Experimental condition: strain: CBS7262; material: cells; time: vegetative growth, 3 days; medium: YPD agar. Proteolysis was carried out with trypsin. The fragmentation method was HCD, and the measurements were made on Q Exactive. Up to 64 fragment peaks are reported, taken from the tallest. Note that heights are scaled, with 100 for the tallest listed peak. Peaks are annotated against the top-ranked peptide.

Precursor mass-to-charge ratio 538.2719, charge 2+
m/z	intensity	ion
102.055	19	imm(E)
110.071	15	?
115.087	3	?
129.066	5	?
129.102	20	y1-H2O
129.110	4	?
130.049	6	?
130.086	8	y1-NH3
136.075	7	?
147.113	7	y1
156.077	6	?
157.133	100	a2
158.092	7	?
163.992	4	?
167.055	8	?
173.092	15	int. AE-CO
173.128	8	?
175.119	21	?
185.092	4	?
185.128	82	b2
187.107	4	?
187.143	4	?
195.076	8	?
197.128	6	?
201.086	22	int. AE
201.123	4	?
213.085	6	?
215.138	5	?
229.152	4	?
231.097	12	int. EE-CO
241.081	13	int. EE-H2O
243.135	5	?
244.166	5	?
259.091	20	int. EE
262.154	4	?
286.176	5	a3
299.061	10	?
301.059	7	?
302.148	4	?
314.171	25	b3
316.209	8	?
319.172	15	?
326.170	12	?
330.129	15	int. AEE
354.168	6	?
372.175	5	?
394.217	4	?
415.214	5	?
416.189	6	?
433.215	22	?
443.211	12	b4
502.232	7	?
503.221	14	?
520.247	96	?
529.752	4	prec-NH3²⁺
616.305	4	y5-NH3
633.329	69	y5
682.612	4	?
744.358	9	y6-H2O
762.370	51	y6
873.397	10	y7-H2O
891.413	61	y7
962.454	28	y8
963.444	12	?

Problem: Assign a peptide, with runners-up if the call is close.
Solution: IAEEKQDDK, probability 90%